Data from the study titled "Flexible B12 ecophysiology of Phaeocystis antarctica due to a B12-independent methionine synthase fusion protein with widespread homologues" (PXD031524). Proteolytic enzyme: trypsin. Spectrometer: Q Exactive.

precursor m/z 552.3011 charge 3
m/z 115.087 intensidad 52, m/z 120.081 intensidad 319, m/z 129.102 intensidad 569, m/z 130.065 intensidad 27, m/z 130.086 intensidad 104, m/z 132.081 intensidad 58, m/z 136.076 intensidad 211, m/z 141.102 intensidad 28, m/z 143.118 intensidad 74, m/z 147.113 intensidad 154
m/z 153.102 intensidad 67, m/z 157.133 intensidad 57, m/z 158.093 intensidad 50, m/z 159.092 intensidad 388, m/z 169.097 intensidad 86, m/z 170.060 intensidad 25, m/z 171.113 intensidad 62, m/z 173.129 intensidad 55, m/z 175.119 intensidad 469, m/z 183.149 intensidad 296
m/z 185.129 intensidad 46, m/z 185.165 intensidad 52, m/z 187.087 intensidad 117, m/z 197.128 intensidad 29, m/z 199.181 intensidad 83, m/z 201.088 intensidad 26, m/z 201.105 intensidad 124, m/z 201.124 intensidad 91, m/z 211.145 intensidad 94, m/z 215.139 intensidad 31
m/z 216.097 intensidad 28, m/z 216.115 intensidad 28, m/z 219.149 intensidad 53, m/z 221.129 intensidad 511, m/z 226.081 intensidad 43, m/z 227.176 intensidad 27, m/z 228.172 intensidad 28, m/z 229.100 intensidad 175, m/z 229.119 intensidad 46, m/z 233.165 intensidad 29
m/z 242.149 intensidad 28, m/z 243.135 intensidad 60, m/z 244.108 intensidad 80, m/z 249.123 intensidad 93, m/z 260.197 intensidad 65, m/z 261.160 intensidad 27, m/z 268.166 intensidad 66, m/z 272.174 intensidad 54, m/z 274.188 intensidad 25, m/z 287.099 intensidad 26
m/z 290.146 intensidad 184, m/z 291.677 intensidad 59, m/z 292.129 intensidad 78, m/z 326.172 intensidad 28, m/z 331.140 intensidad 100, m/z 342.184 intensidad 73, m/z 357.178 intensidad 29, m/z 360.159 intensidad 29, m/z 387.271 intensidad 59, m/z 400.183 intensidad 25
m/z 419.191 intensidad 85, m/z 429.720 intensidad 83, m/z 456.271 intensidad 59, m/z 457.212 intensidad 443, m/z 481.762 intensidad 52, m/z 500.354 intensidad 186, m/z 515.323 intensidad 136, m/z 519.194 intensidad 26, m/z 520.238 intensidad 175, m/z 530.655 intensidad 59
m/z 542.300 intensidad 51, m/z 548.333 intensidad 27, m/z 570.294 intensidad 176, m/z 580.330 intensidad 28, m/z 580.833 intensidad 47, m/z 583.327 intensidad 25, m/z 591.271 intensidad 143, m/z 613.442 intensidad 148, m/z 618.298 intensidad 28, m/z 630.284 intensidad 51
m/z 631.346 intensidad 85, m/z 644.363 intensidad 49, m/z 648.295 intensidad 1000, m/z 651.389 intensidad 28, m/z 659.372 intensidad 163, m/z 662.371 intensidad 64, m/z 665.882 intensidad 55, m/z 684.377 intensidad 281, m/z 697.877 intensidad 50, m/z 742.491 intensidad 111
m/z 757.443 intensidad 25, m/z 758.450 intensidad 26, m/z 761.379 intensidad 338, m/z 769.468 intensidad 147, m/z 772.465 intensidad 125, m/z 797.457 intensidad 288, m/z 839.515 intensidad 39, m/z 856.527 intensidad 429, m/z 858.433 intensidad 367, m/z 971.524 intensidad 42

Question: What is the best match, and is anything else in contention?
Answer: KVPMIDLPLGATEDR
Reliability: very strong, 99%

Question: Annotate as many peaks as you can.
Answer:
y6	648.295
y1	175.119
internal PMID	457.212
y8	858.433
y7	761.379
b7	797.457
b6	684.377
y2	290.146
internal PMIDL	570.294
y4	520.238
a7	769.468
y5	591.271
b2-NH3	211.145
y3	419.191
y8^2	429.720
internal PMI	342.184
internal PLG	268.166
b4	456.271
y6-H2O	630.284
y1-NH3	158.093
y9	971.524
internal MID	360.159
internal LGA	242.149
b2	228.172
internal DLP	326.172

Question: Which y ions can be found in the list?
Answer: y1, y2, y3, y4, y5, y6, y7, y8 and y9.